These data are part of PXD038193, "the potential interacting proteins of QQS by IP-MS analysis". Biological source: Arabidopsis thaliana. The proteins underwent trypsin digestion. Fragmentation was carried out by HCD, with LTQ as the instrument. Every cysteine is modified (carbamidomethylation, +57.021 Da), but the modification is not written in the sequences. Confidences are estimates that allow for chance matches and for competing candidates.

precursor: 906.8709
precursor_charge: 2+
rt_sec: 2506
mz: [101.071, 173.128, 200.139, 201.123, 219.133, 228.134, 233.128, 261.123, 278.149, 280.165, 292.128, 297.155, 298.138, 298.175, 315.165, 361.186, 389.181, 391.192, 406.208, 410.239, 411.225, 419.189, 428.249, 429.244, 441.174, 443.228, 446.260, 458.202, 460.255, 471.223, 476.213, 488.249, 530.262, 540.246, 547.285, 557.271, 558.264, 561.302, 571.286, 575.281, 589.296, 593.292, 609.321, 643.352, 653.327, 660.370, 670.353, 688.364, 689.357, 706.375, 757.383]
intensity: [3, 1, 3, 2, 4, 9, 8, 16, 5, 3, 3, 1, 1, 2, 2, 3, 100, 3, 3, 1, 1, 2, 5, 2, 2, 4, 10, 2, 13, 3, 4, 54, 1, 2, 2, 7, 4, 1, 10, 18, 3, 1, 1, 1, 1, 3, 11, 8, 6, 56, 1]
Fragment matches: none
Peptide call: GEGDWEEEWGEAYAGK 0.60
Measured neutral mass: 1811.727 Da